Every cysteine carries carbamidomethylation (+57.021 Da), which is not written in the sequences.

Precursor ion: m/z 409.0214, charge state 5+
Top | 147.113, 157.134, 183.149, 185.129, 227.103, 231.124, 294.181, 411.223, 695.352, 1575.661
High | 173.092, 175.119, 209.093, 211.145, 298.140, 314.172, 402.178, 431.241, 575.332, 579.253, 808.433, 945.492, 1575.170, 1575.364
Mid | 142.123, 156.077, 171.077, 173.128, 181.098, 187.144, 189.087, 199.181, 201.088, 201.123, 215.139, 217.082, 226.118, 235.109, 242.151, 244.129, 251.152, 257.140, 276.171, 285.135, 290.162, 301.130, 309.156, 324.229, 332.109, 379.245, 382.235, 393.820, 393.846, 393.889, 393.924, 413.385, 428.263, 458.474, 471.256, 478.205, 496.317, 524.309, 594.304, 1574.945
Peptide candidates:
1. IAEPLLTDDKHLTYHFK (prob. 99%)
Formula: C95H145N23O27
Calculated monoisotopic mass: 2040.0680 Da
Precursor mass error: +1.3 ppm
Backbone bonds with an ion: 11 of 16
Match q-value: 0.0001
From protein: Leukotriene A4 hydrolase (M01 family) (G4M023)
Position in protein: 175-191
Protein's organism: Schistosoma mansoni
Precursor neutral mass: 2040.071 Da
Order taken from the database: I1-A2, L6-K10
Ions assigned:
- y_1 +K, 147.113
- y_2 +F, 294.181
- y_3 +H, 431.241
- y_4 +Y, 594.304
- y_5 +T, 695.352
- y_6 +L, 808.433
- y_7 +H, 945.492
- b_2 +IA, 185.129
- b_3 +E, 314.172
- b_4 +P, 411.223
- b_5 +L, 524.309
- y_2-H2O, 276.171
- a_2, 157.134
- internal-AEP, 298.140
- internal-PLL, 324.229
- internal-TDD, 332.109
- internal-KHL, 379.245
- internal-TYH, 402.178

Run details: Source organism: Schistosoma mansoni. Sample details: material: esophageal fragment; time: adult, 45 days after mouse infection. Digest: trypsin.